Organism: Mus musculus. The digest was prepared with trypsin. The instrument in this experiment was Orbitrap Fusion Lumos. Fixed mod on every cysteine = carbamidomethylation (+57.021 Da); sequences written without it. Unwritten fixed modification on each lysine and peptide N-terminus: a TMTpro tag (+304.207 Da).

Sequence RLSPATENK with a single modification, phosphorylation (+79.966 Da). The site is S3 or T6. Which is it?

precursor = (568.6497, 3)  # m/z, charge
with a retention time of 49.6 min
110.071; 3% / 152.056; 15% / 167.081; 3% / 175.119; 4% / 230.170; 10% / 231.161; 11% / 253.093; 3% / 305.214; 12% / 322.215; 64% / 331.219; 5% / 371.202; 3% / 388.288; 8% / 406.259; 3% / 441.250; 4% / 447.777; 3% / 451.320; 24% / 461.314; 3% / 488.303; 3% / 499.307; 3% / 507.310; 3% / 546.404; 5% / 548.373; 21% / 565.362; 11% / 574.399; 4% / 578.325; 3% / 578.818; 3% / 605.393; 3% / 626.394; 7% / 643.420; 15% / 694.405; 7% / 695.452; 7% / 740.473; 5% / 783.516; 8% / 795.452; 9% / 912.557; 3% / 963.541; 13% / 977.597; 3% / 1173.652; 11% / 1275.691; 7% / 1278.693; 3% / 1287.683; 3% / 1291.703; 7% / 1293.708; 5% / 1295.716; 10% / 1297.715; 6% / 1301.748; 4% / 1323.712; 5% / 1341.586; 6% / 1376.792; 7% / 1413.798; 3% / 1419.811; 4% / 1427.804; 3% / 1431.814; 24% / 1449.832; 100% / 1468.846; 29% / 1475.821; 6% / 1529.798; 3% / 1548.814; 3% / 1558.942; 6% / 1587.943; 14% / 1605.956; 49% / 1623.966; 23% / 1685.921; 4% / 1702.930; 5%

Looking at b3²⁺ at 371.202, y4 at 795.452 and y6 at 963.541, the match is with S3, not with T6. The modified residue is S3: RLS(+79.97)PATENK.

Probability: 0.99
Fragment matches:
  322.215 b3-H3PO4²⁺
  451.320 y1
  643.420 b3-H3PO4
  963.541 y6
  305.214 tag ion
  565.362 y2
  231.161 b1²⁺
  795.452 y4
  694.405 y3
  546.404 a2
  740.473 b4-H3PO4
  574.399 b2
  912.557 b6-H3PO4
  406.259 b5-H3PO4²⁺
  461.314 b1
  371.202 b3²⁺
  578.325 b8-H3PO4²⁺